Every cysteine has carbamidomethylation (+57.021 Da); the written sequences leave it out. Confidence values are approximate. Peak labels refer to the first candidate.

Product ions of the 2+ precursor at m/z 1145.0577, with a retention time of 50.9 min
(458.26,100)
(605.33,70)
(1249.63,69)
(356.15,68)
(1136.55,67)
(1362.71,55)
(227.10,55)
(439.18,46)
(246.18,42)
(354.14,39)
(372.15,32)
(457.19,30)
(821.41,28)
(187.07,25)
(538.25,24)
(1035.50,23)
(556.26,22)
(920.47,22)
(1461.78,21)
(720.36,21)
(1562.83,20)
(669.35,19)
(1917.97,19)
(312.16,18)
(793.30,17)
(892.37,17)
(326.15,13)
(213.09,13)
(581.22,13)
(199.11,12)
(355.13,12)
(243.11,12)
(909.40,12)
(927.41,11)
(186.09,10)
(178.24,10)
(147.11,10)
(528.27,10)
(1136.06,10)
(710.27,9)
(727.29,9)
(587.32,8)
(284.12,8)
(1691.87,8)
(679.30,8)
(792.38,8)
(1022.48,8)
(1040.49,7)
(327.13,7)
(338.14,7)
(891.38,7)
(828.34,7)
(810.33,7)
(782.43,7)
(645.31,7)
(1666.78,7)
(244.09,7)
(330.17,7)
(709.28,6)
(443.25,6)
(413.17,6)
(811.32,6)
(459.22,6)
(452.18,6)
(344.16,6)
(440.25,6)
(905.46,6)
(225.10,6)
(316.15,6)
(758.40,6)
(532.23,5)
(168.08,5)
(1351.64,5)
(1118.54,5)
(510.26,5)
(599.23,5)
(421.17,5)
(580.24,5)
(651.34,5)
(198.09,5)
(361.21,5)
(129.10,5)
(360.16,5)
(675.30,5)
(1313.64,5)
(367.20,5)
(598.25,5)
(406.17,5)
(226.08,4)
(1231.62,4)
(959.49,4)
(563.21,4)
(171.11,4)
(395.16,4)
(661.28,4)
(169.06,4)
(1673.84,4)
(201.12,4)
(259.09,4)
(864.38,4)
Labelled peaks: y_1 (147.11), y_2 (246.18), y_3 (361.21), y_4 (458.26), y_5 (605.33), y_6 (720.36), y_7 (821.41), y_8 (920.47), y_9 (1035.50), y_10 (1136.55), y_11 (1249.63), y_12 (1362.71), y_13 (1461.78), y_14 (1562.83), y_15 (1691.87), y_17 (1917.97), y_17²⁺ (959.49), b_2 (186.09), b_3 (243.11), b_4 (372.15), b_6 (598.25), b_7 (727.29), b_8 (828.34), b_9 (927.41), b_10 (1040.49), y_1-H2O (129.10), y_4-H2O (440.25), y_5-H2O (587.32), y_10-H2O (1118.54), y_11-H2O (1231.62), b_2-H2O (168.08), b_2-NH3 (169.06), b_3-H2O (225.10), b_3-NH3 (226.08), b_4-H2O (354.14), b_4-NH3 (355.13), b_5-NH3 (452.18), b_6-H2O (580.24), b_6-NH3 (581.22), b_7-H2O (709.28), b_7-NH3 (710.27), b_8-H2O (810.33), b_8-NH3 (811.32), b_9-H2O (909.40), b_10-H2O (1022.48), b_13-H2O (1351.64), b_16-H2O (1666.78), a_4 (344.16), precursor-H2O²⁺ (1136.06), internal GE (187.07), internal EP-CO (199.11), internal TV (201.12), internal PD (213.09), internal EP (227.10), internal GGE (244.09), internal EE (259.09), internal GEP (284.12), internal PDV (312.16), internal TDV (316.15), internal ETV (330.17), internal EPE-H2O (338.14), internal EPE (356.15), internal DFP (360.16), internal GEPE (413.17), internal ETVI (443.25), internal PEET (457.19), internal FPDV (459.22), internal PEETV (556.26), internal PEETVI (669.35)
Proposed sequence: QGGEPEETVILTDVTDFPDVK [0.99]
Modified residues: none
Chemical formula: C100H157N23O38
Monoisotopic mass: 2288.1060 Da
Mass error: -2.2 ppm
Bonds covered: 18 of 20
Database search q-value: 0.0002
Precursor neutral mass: 2288.101 Da
Peptide ends: one end was not made by the enzyme

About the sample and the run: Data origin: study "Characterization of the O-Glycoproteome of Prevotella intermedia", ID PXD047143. The sample analysed here came from Prevotella intermedia ATCC 25611 = DSM 20706. Cells lysed and fractionated; SDS-PAGE into 12 gel segments, in-gel trypsin digestion; Dionex UHPLC with Orbitrap Fusion Lumos, FAIMS, HCD/CID/ETD/EThcD. Sample conditions: strain: ATCC 25611. For digestion, trypsin was used. Measurements were performed with Orbitrap Fusion Lumos as the instrument.